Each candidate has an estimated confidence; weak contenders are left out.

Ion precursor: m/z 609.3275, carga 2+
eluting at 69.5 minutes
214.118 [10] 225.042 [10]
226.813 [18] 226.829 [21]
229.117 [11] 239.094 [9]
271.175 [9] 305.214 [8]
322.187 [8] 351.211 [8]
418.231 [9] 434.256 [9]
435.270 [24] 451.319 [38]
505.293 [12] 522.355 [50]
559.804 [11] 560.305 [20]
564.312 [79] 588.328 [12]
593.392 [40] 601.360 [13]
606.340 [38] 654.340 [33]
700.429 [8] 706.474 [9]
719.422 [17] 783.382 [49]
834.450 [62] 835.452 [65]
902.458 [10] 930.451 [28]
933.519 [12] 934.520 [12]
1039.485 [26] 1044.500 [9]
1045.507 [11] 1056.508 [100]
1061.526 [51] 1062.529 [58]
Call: (+304.21)-SFDEFIR, fairly confident, 85%; else something unlisted, doubtful, 15%
Elemental formula: C50[13C]7H85N11[15N]2O16; Matched intensity: 23%; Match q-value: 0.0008; From protein: Phosphatidate phosphatase APP1 catalytic domain-containing protein (Bd1034, Q6MP33); Taxon: Bdellovibrio bacteriovorus; Measured neutral mass: 1216.640 Da; Residues whose order the peaks leave open: S1-D3, I6-R7
Assignments:
  564.312 y4
  783.382 b4
  654.340 b3
  930.451 b5
  435.270 y3
  902.458 a5
  271.175 y2-NH3
  305.214 intact tag
Probably mixed in: (+304.21)-EATIDVNALAAK(+304.21) (3+), giving y1 451.319, b2 505.293, y2 522.355, y3 593.392, b3 606.340, y4 706.474, b4 719.422, b5 834.450, b6 933.519

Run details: Sample organism: Bdellovibrio bacteriovorus HD100. Sample details: strain: HD100 and K-12 MG1655; material: cell pellet; genotype: wild type; medium: Ca/HEPES buffer. Digested with trypsin. The data come from Orbitrap Fusion Lumos.